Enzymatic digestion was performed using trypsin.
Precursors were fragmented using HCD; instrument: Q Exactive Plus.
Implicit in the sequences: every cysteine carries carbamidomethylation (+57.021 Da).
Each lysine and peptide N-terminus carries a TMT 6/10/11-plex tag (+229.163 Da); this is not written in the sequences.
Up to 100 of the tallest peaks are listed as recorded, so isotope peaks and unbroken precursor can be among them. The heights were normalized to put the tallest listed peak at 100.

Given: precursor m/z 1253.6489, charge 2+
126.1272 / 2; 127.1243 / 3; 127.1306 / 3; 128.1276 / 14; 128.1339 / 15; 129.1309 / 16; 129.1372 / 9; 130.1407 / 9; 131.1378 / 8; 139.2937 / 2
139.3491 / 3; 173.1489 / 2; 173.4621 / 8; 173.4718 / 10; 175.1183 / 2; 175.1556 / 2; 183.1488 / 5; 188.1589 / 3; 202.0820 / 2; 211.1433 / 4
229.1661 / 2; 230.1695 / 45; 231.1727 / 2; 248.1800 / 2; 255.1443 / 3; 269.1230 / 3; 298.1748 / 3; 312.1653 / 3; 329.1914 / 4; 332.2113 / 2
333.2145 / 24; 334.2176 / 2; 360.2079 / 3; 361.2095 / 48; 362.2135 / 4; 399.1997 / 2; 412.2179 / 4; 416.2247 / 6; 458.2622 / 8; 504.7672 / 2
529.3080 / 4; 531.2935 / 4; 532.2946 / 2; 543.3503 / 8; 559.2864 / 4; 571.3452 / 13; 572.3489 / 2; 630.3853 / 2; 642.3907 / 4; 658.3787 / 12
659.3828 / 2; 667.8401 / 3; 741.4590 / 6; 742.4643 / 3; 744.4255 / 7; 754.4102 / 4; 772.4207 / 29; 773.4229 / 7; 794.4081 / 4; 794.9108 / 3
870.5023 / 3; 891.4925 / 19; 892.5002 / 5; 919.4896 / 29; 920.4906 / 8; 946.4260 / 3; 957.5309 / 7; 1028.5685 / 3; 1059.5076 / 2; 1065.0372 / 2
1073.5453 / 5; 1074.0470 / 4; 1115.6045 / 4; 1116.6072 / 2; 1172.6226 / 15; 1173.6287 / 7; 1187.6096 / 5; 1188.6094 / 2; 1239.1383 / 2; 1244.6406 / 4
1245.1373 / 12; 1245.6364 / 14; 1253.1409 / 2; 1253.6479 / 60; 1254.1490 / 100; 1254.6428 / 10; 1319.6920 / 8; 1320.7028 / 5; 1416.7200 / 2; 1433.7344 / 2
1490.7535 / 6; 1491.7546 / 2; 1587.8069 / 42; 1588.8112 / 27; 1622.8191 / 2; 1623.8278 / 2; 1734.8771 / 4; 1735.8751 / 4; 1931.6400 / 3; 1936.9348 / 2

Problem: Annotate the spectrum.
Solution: reporter ion = 126.13; reporter ion = 127.12; reporter ion = 127.13; reporter ion = 128.13; reporter ion = 128.13; reporter ion = 129.13; reporter ion = 129.14; reporter ion = 130.14; reporter ion = 131.14; y1 = 175.12; int. PI-CO = 183.15; int. SN = 202.08; int. PI = 211.14; intact tag = 230.17; intact tag+i = 231.17; y2-NH3 = 255.14; int. PGN = 269.12; int. PIS = 298.17; y3-NH3 = 312.17; y3 = 329.19; a1 = 333.21; a1+i = 334.22; b1 = 361.21; b1+i = 362.21; y4-NH3 = 399.20; int. PISN = 412.22; y4 = 416.22; b2 = 458.26; y5 = 529.31; a3 = 543.35; int. PISNF = 559.29; b3 = 571.35; b3+i = 572.35; a4 = 630.39; y6 = 642.39; b4 = 658.38; b4+i = 659.38; y7 = 741.46; y7+i = 742.46; a5 = 744.43; b5-H2O = 754.41; b5 = 772.42; b5+i = 773.42; y16^2 = 794.41; y16^2+i = 794.91; y8 = 870.50; a6 = 891.49; a6+i = 892.50; b6 = 919.49; b6+i = 920.49; y9 = 957.53; y10 = 1028.57; y21-NH3^2 = 1065.04; y11 = 1115.60; y11+i = 1116.61; y12 = 1172.62; y12+i = 1173.63; b9 = 1187.61; b9+i = 1188.61; precursor-H2O^2 = 1244.64; precursor-NH3^2 = 1245.14; precursor-NH3^2+i = 1245.64; precursor^2 = 1253.65; precursor^2+i = 1254.15; precursor^2+2i = 1254.64; y13 = 1319.69; y13+i = 1320.70; y14-NH3 = 1416.72; y14 = 1433.73; y15 = 1490.75; y15+i = 1491.75; y16 = 1587.81; y16+i = 1588.81; y17 = 1734.88; y17+i = 1735.88

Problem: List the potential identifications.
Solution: MPISNFPGNFGSASEVIISGPR
Match confidence: 99%

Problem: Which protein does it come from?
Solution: Alpha-L-arabinofuranosidase (CTHT_0034750, G0S6F6, Chaetomium thermophilum), residues 187 to 208.